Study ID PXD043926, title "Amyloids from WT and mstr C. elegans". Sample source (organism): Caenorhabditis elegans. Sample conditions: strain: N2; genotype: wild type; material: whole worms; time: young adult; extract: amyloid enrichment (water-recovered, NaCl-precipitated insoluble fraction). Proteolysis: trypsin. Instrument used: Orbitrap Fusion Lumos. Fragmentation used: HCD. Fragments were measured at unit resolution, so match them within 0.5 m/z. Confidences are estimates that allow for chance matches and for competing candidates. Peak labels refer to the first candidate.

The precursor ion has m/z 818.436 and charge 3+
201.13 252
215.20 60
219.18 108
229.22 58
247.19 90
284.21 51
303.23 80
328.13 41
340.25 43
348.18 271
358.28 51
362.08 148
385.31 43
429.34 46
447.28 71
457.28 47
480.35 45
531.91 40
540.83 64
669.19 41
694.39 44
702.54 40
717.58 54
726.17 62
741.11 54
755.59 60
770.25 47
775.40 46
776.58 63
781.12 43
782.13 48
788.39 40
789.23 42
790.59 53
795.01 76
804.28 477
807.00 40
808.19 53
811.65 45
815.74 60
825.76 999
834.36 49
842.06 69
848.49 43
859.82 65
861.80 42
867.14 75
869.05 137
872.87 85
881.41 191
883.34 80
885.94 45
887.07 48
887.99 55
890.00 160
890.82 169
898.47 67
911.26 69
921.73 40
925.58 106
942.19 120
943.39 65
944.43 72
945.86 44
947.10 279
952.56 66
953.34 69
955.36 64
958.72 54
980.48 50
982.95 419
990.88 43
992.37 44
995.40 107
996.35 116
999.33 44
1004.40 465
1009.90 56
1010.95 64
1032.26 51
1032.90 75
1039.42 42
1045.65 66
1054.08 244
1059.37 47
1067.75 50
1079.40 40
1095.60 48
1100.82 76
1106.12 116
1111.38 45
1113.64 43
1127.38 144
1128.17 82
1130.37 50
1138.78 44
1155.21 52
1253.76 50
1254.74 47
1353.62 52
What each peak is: 1253.76 [y10] | 825.76 [y14++] | 890.00 [y15++] | 1004.40 [y17++] | 1127.38 [y19++] | 201.13 [b2] | 348.18 [b3] | 447.28 [b4] | 804.28 [b7] | 883.34 [b8-H2O] | 881.41 [y15-NH3++ or y15-H2O++] | 995.40 [y17-H2O++ or y17-NH3++] | 1254.74 [y10 M+1]
Top candidate: SIFVDLEPTVVDEIRTGTYK(+43.01)K (prob. 0.65) or SIFVDLEPTVVDEIRTGTYKK(+43.01) (prob. 0.05)
Measured neutral mass: 2452.286 Da